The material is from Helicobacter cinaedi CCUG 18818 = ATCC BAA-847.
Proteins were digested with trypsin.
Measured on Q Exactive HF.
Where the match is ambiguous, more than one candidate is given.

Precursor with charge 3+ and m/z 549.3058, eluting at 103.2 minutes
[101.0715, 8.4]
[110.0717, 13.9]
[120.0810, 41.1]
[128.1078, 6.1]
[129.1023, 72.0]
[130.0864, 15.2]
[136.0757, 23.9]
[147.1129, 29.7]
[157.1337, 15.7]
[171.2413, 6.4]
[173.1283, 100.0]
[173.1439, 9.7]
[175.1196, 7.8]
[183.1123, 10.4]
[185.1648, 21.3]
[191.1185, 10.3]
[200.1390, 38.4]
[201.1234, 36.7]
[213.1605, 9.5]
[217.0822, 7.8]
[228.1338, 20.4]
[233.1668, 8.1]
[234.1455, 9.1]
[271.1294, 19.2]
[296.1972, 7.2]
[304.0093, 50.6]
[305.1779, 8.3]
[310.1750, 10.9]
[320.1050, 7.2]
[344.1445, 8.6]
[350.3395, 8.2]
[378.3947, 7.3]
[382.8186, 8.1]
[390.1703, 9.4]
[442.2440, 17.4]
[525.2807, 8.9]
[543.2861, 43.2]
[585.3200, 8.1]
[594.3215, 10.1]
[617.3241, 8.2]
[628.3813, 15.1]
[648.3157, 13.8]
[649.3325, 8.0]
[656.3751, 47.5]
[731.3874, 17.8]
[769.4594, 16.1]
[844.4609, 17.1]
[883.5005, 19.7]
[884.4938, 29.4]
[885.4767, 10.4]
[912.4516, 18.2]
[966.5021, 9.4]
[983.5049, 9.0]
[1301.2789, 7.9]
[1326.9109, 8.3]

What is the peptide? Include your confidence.
1. TVVIM[+15.9949]ELIHNVAYK (very high, 99%)

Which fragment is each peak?
110.07 = imm. H | 129.10 = y1-H2O | 130.09 = y1-NH3 | 136.08 = imm. Y | 147.11 = y1 | 173.13 = a2 | 183.11 = b2-H2O | 201.12 = b2 | 310.18 = y2 | 390.17 = internal IM[+15.9949]E | 585.32 = y10-CH4SO++ | 594.32 = y5 | 617.32 = y10++ | 731.39 = y6 | 844.46 = y7

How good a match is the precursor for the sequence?
Theoretical m/z 549.3042; mass error +2.8 ppm.

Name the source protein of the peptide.
ATP synthase subunit beta (atpD, A0AAI8QH18), residues 159 to 172.

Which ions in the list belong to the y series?
y1, y2, y5, y6, y7 and y10.

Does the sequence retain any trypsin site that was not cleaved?
Zero missed sites.